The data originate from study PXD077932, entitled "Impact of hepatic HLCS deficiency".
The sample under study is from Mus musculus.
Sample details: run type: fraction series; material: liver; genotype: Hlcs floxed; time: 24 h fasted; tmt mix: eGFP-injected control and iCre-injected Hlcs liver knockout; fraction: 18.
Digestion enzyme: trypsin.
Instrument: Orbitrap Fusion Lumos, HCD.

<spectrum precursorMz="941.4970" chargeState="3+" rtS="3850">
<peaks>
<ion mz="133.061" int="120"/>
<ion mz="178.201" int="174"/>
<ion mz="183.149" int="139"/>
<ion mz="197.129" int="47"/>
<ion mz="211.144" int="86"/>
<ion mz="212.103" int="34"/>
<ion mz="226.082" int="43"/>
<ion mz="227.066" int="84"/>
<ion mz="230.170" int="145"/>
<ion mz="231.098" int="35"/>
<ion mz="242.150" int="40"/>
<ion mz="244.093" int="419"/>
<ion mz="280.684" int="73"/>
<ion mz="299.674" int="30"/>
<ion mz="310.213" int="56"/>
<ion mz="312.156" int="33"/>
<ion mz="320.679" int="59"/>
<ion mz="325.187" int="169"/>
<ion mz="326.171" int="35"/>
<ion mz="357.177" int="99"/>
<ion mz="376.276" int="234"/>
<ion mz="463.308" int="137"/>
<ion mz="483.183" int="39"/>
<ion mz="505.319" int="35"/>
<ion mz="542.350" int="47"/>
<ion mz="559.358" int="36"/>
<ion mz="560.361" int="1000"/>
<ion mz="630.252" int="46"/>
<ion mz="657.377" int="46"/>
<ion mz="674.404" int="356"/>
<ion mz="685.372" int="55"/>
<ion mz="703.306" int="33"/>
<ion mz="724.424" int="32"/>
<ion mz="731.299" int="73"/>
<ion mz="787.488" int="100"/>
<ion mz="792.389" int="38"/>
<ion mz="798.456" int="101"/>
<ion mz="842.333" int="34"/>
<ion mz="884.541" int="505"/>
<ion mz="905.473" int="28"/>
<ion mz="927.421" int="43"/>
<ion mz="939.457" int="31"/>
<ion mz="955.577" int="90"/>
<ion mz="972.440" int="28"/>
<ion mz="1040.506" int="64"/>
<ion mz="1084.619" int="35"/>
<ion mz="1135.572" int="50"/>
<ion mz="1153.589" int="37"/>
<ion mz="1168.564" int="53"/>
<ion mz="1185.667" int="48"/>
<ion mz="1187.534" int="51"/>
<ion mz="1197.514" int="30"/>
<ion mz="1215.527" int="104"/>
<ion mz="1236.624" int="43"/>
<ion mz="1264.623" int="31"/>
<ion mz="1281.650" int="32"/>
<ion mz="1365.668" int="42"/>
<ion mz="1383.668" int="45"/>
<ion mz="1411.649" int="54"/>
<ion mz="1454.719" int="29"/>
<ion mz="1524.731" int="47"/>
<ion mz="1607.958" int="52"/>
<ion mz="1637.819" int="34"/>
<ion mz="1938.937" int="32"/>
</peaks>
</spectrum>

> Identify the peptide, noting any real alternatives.
DQLQTFSEEHPVLLTEAPLNPSK[+229.1629], 99%

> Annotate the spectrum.
376.276 (y1 +K[+229.1629]); 463.308 (y2 +S); 560.361 (y3 +P); 280.684 (y3²⁺); 674.404 (y4 +N); 787.488 (y5 +L); 884.541 (y6 +P); 955.577 (y7 +A); 1084.619 (y8 +E); 1185.667 (y9 +T); 1607.958 (y13); 244.093 (b2 +DQ); 357.177 (b3 +L); 1215.527 (b10); 1411.649 (b12 +PV); 1524.731 (b13 +L); 1637.819 (b14 +L); 1938.937 (b17 +TEA); 542.350 (y3-H2O); 657.377 (y4-NH3); 226.082 (b2-H2O); 227.066 (b2-NH3); 1197.514 (b10-H2O); 1187.534 (a10); 183.149 (internal PL-CO); 197.129 (internal PV); 211.144 (internal PL); 212.103 (internal NP); 231.098 (internal TE); 242.150 (internal QL); 310.213 (internal PVL); 325.187 (internal PLN); 483.183 (internal SEEH); 230.170 (tag ion)

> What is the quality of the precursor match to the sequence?
-0.3 ppm, based on a calculated m/z of 941.4973.

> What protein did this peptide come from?
Beta-centractin (Actr1b, Q8R5C5), residues 97 to 119.